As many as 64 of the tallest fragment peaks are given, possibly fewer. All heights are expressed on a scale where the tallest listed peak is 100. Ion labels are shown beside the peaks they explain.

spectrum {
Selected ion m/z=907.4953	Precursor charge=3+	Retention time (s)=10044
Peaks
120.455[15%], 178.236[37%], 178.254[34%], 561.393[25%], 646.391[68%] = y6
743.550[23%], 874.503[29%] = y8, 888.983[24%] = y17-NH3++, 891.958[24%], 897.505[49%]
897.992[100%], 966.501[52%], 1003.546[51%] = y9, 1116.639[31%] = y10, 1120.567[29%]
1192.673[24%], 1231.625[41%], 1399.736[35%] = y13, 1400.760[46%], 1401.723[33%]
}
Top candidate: TTAALVQLEPPLSPADIEDIGTVLTR
ID confidence: 60%
Competing matches: other (prob. 40%)

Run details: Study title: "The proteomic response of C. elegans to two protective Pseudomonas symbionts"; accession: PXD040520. The origin of the sample is Caenorhabditis elegans. Recorded for this sample: material: whole body; genotype: wild type; treatment: Pseudomonas lurida MYb11; time: 12 h post L4 (young adult); medium: peptone-free medium plates. The proteins had been digested by trypsin. These are HCD spectra acquired on Orbitrap Fusion Lumos.